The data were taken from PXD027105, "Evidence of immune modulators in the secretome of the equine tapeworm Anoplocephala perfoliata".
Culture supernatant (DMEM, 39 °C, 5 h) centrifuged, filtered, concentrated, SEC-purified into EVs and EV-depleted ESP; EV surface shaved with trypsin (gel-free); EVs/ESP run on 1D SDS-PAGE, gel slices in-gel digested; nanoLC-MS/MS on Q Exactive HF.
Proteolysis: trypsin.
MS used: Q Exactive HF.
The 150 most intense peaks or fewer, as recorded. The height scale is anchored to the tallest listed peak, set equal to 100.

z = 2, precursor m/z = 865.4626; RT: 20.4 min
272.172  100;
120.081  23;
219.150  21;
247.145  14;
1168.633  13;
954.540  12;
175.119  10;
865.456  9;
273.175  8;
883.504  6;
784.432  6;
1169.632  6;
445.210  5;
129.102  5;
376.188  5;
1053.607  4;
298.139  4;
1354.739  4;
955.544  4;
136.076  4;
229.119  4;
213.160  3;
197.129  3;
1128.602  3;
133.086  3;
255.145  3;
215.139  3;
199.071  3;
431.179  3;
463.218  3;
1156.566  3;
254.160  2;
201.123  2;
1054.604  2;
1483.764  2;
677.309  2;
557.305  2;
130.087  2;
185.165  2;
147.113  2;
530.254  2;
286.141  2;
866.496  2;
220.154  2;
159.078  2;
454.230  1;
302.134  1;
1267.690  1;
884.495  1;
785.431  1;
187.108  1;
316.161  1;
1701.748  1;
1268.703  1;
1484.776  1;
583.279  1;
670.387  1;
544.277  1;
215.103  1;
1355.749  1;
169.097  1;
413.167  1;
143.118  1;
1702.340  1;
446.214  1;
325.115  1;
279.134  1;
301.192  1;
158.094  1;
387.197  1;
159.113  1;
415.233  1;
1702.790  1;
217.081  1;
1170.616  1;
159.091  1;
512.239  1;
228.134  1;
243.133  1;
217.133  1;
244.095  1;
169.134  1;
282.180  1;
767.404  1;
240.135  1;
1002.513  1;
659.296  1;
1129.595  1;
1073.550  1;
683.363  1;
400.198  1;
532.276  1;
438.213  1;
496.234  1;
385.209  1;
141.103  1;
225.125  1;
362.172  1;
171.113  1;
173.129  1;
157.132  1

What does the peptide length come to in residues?
It has 16 residues.

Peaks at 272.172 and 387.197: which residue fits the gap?
The two peaks differ by 115.025; this matches aspartate (D), residue mass 115.027.

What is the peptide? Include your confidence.
FVESVDVAVNLGIDPR
Conf.: 99%

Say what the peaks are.
y1 = 175.119, y2 = 272.172, y3 = 387.197, y5 = 557.305, y6 = 670.387, y7 = 784.432, y8 = 883.504, y9 = 954.540, y10 = 1053.607, y11 = 1168.633, y12 = 1267.690, y13 = 1354.739, y14 = 1483.764, b2 = 247.145, b3 = 376.188, b4 = 463.218, b6 = 677.309, y1-NH3 = 158.094, y2-H2O = 254.160, y2-NH3 = 255.145, y7-NH3 = 767.404, b4-H2O = 445.210, b5-H2O = 544.277, b6-H2O = 659.296, a2 = 219.150, precursor^2+ = 865.456, int VA-CO = 143.118, int SV-CO = 159.113, int SV-H2O = 169.097, int VA = 171.113, int SV = 187.108, int ES-H2O = 199.071, int VE-CO = 201.123, int VD = 215.103, int ES = 217.081, int NL = 228.134, int VE = 229.119, int DVA = 286.141, int SVD = 302.134, int VDVA = 385.209, int ESVD = 431.179, imm F = 120.081, a2 isotope = 220.154, y2 isotope = 273.175, b4-H2O isotope = 446.214, y7 isotope = 785.431, y9 isotope = 955.544, y10 isotope = 1054.604, y11 isotope = 1169.632, y12 isotope = 1268.703, y13 isotope = 1355.749, y14 isotope = 1484.776